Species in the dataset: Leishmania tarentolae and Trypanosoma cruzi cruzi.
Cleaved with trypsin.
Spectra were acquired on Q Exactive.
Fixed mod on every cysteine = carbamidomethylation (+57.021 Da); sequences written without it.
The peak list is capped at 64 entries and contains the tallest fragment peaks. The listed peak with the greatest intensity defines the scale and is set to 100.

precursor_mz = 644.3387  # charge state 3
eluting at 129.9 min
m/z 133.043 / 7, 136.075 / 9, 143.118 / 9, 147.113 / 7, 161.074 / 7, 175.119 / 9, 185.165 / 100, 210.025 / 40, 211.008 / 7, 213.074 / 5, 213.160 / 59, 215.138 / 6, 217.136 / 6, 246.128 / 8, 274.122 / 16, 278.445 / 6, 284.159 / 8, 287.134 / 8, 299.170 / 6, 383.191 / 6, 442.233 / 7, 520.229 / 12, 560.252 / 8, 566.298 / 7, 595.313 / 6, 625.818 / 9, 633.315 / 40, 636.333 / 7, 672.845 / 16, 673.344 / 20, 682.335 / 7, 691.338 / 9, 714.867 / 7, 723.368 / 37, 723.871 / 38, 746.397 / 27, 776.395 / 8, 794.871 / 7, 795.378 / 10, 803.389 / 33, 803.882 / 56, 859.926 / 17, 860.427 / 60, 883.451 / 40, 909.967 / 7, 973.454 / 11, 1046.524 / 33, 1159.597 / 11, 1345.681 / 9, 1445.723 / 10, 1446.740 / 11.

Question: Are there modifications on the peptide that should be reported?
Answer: Negative.

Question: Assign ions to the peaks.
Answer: y1 +R = 175.12, y4 +NAC = 520.23, y5 +L = 633.32, y6 +I = 746.40, y7 +H = 883.45, y7(2+) = 442.23, y8 +Y = 1046.52, y9 +L = 1159.60, y11(2+) +GQ = 672.85, y12 +T = 1445.72, y12(2+) = 723.37, y13(2+) +C = 803.39, y14(2+) +L = 859.93, b2 +LV = 213.16, y12-NH3(2+) = 714.87, y13-NH3(2+) = 794.87, a2 = 185.17, int(LC-CO) = 246.13, int(LC) = 274.12, int(TGQ) = 287.13, int(GQL) = 299.17, C(cam) immonium = 133.04, Y immonium = 136.08, y11(2+) isotope = 673.34, y12(2+) isotope = 723.87, y13-NH3(2+) isotope = 795.38

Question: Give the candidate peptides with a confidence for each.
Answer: {"LVLCTGQLYHILNACR": "99%"}

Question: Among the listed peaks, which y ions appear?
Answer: y1, y4, y5, y6, y7, y8, y9, y11, y12, y13 and y14.

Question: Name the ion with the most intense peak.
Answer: For m/z 185.165, the assignment is a2: the first 2 residues (LV), charge 1+, minus CO.

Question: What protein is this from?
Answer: oxoglutarate dehydrogenase (succinyl-transferring) (C3747_85g203, A0A2V2WJP5, Trypanosoma cruzi), residues 893 to 908; number of other genes with the same peptide: 2.